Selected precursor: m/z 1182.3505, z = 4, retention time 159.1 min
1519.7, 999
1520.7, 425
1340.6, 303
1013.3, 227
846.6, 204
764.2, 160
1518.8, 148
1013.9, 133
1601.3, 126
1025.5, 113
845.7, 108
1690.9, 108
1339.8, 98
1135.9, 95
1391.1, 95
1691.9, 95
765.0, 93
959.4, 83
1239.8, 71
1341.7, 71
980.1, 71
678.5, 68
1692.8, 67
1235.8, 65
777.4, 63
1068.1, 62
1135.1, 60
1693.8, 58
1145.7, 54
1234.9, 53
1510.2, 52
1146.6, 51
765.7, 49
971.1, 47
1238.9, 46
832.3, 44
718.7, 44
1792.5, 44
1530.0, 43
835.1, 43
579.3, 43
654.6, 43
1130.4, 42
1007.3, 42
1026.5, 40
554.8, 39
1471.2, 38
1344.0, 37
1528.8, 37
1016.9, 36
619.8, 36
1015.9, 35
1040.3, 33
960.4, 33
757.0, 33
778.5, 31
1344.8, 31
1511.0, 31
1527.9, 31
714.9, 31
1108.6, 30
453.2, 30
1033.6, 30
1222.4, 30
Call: [TMT6plex]-HVIVVTDNMC[Carbamidomethyl]EYPC[Carbamidomethyl]TPISIPETFVDHVVVWPSLGDNK[TMT6plex], probable, 90%
Monoisotopic mass: 4725.3687 Da
Precursor error: +0.9 ppm
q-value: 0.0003
From protein: Citrate lyase alpha chain (PAPYR_9652, A0ABQ8U7X2)
Measured neutral mass: 4725.373 Da
Identified fragments: 579.3 (b3), 619.8 (b9^2), 678.5 (b4), 764.2 (b11^2), 777.4 (b5), 778.5 (b5 iso1), 845.7 (b12^2), 959.4 (y7), 960.4 (y7 iso1), 971.1 (y15^2), 1013.3 (y25^3), 1145.7 (y8), 1234.9 (y20^2), 1339.8 (y22^2), 1518.8 (y25^2), 1527.9 (b11), 1690.9 (b12), 1691.9 (b12 iso1)

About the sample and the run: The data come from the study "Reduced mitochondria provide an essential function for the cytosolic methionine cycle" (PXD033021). The sample material stems from Paratrimastix pyriformis. Experimental condition: material: cells; tmt channels: differential centrifugation subcellular fractions (LOPIT). The sample was digested using trypsin. Peptides were fragmented with CID and the spectra were recorded on Orbitrap Fusion. The fragment scans are low resolution (about ±0.5 m/z).